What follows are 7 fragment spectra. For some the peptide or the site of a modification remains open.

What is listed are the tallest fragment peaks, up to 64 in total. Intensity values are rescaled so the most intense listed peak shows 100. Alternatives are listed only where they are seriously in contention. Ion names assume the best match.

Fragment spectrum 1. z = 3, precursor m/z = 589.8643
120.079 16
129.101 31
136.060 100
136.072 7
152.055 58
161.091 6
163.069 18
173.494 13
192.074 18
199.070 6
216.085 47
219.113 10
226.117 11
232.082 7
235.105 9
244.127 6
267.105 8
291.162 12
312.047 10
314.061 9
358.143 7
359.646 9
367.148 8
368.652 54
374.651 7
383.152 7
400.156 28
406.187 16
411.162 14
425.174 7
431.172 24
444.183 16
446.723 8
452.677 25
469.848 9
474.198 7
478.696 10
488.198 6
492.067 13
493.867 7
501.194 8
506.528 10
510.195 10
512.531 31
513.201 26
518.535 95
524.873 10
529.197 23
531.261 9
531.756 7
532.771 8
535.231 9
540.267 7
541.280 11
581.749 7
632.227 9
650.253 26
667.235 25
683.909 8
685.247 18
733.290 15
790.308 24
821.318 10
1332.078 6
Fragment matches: immonium F = 120.079, y2 = 163.069, a2 = 235.105, y3 = 291.162, y7-H3PO4++ = 367.148, b3 = 400.156, y4 = 406.187, y9-H3PO4++ = 444.183, DEDK internal = 488.198, b4 = 529.197, y5 = 535.231, y6 = 650.253, b6-H3PO4 = 685.247, y7-H3PO4 = 733.290, y8-H3PO4 = 790.308
Candidate: FDHESS(ph)PGT(ph)DEDKSG (leaning); else FDHES(ph)SPGT(ph)DEDKSG (doubtful)

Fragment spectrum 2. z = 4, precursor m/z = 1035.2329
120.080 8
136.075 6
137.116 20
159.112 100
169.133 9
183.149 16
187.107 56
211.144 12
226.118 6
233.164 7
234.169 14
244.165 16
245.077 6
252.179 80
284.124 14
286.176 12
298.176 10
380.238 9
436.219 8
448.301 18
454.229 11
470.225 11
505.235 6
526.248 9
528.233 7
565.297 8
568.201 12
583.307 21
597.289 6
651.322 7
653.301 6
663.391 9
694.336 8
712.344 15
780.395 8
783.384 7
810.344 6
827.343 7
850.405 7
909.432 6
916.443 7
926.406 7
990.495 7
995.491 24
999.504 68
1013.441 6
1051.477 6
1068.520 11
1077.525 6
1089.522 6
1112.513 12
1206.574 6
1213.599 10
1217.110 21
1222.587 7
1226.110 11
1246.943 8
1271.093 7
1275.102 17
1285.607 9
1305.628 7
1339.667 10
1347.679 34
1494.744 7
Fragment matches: none
Candidate: unassigned

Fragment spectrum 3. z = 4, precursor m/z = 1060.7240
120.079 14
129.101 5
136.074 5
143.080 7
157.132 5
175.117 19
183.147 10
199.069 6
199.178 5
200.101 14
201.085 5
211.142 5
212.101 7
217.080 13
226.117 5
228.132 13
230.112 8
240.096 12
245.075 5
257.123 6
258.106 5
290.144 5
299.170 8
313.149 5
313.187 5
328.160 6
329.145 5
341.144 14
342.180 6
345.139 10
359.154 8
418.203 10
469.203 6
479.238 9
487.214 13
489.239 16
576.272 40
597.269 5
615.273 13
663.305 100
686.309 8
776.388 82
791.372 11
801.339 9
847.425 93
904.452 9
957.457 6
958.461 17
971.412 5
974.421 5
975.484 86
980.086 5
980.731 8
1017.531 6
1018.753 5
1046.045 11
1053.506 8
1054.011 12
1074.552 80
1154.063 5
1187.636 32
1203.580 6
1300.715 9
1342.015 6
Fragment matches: immonium F = 120.079, immonium Y = 136.074, b2 = 143.080, y1 = 175.117, SE-H2O internal = 199.069, QA internal = 200.101, b3-H2O = 212.101, SE internal = 217.080, VQ internal = 228.132, b3 = 230.112, EQ-H2O internal = 240.096, DE internal = 245.075, QQ internal = 257.123, EQ internal = 258.106, y2 = 290.144, VQA internal = 299.170, AQL internal = 313.187, QQA internal = 328.160, b4-H2O = 341.144, PPF internal = 342.180, SEQ internal = 345.139, b4 = 359.154, y3 = 418.203, b5-H2O = 469.203, y9-H2O++ = 479.238, b5 = 487.214, y4 = 489.239, y5 = 576.272, b6 = 615.273, y6 = 663.305, b7 = 686.309, y7 = 776.388, b8 = 801.339, y8 = 847.425, y9-NH3 = 958.461, b10-H2O = 971.412, y9 = 975.484, b27+++ = 980.731, y19++ = 1046.045, y10 = 1074.552, y11 = 1187.636, y12 = 1300.715
Candidate: AASEQQADTSGGDS(ph)PKDES(ph)KPPFSYAQLIVQAISSAQDR (doubtful); else AASEQQADTS(ph)GGDS(ph)PKDESKPPFSYAQLIVQAISSAQDR (doubtful); else AASEQQADT(ph)SGGDS(ph)PKDESKPPFSYAQLIVQAISSAQDR (doubtful); else AASEQQADTSGGDS(ph)PKDESKPPFS(ph)YAQLIVQAISSAQDR (doubtful)

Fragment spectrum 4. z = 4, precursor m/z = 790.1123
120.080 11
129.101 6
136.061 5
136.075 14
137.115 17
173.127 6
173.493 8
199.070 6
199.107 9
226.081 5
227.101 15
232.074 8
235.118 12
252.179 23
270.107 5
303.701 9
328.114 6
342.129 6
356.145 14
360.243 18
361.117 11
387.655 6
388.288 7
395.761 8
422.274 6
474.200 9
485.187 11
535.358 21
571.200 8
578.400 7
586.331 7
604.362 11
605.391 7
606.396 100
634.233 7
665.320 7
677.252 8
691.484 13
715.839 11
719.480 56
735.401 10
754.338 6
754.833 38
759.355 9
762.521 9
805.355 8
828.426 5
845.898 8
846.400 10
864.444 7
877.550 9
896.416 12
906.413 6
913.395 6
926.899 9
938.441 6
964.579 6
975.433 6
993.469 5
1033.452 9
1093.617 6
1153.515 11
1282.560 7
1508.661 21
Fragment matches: y1-H2O = 137.115, TP internal = 199.107, PE internal = 227.101, y2 = 252.179, b6++ = 303.701, PEE internal = 356.145, b7++ = 360.243, y3 = 388.288, b8++ = 395.761, b4 = 422.274, b5 = 535.358, a6 = 578.400, y5 = 604.362, b6 = 606.396, a7 = 691.484, b7 = 719.480, y6 = 735.401, y12++ = 754.833, y13++ = 805.355, y7 = 864.444, b9 = 877.550, y16-H3PO4++ = 926.899, b18++ = 938.441, b10 = 964.579, b11 = 1093.617, y9 = 1153.515, y10 = 1282.560, y12 = 1508.661
Candidate: R(+10)LAALALASSENS(ph)SSTPEEC(cam)EEMSEK(+8)PK(+8) (tentative); else R(+10)LAALALASSENSS(ph)STPEEC(cam)EEMSEK(+8)PK(+8) (doubtful); else R(+10)LAALALASSENSSS(ph)TPEEC(cam)EEMSEK(+8)PK(+8) (doubtful); else R(+10)LAALALASSENSSST(ph)PEEC(cam)EEMSEK(+8)PK(+8) (doubtful)

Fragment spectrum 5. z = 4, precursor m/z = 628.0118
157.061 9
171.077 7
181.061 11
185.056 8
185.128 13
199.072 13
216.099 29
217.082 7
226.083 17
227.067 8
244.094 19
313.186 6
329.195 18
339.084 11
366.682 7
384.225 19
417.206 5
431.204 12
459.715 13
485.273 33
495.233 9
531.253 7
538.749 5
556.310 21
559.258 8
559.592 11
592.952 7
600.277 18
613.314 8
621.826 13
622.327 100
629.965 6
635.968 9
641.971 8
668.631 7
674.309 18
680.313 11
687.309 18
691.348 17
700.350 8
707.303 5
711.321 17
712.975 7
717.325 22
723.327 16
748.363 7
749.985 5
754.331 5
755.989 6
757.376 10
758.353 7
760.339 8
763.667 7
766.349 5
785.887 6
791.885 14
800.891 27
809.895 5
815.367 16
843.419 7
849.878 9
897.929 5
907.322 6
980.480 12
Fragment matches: y1 = 185.128, SE-H2O internal = 199.072, a2 = 216.099, SE internal = 217.082, b2-H2O = 226.083, b2-NH3 = 227.067, b2 = 244.094, y2 = 313.186, y3 = 384.225, y4 = 485.273, y5 = 556.310, y11-H2O++ = 613.314, y11++ = 622.327, y13-H3PO4++ = 700.350, y19+++ = 712.975, y20+++ = 755.989, y14-H3PO4++ = 757.376, y15-H3PO4++ = 800.891, y8 = 843.419, y15++ = 849.878, y17-H3PO4++ = 897.929, y9 = 980.480
Candidate: NEEDEGHSNSS(ph)PR(+10)HSEAATAQR(+10) (fairly confident); else NEEDEGHSNS(ph)SPR(+10)HSEAATAQR(+10) (doubtful)

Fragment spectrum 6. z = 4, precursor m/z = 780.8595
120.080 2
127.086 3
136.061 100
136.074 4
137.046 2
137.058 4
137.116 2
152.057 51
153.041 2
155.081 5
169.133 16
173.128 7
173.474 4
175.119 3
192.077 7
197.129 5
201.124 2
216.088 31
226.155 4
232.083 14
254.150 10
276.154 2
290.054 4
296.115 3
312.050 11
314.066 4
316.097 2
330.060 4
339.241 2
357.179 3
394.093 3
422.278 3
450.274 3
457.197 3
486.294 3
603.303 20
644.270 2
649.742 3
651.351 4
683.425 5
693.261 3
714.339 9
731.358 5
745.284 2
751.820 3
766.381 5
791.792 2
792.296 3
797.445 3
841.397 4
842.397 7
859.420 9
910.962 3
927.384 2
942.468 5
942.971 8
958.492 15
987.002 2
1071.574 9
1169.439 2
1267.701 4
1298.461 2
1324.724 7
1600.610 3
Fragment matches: PVG internal = 254.150, y2 = 276.154, y6-H2O++ = 357.179, PVGPV internal = 450.274, PTEE internal = 457.197, y5 = 603.303, b12-H3PO4++ = 644.270, b11++ = 649.742, b12++ = 693.261, b7-H3PO4 = 714.339, y6 = 731.358, b14-H3PO4++ = 751.820, b14-H2O++ = 791.792, b14-NH3++ = 792.296, y7-NH3 = 842.397, y7 = 859.420, b17++ = 927.384, y26+++ = 942.468, y8 = 958.492, y9 = 1071.574, b10 = 1169.439, y11 = 1267.701, b11 = 1298.461, y12 = 1324.724, b14 = 1600.610
Candidate: S(ph)QSSERGNDQESSQPVGPVIVQQPTEEK (leaning); else SQS(ph)SERGNDQESSQPVGPVIVQQPTEEK (doubtful); else SQSS(ph)ERGNDQESSQPVGPVIVQQPTEEK (doubtful)

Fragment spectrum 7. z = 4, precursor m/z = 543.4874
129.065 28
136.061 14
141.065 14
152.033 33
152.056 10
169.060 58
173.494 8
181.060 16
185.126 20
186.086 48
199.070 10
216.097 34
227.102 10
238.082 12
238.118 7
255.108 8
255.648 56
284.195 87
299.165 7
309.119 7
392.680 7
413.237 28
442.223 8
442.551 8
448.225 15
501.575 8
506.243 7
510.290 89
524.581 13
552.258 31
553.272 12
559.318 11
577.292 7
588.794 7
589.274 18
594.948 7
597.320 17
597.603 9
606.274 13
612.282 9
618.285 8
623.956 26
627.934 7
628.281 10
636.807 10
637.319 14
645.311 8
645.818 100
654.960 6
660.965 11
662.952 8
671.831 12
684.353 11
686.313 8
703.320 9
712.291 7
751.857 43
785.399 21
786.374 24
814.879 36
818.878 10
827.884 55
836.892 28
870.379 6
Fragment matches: b2-NH3 = 169.060, y1 = 185.126, b2 = 186.086, QS internal = 216.097, PE internal = 227.102, b3-H2O = 255.108, y4++ = 255.648, y2 = 284.195, y5++ = 299.165, y3 = 413.237, y13+++ = 501.575, y4 = 510.290, y10++ = 577.292, y5 = 597.320, y11-H2O++ = 636.807, y11-H2O++ isotope = 637.319, y11++ = 645.818, y6 = 684.353, y13++ = 751.857, y7 = 785.399, y14-H3PO4++ = 786.374, y15-H3PO4++ = 836.892
Candidate: GQSQTS(ph)PDHR(+10)SDTSSPEVR(+10) (fairly confident)

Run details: The sample was prepared from Homo sapiens. The mass spectrometer was Orbitrap Fusion.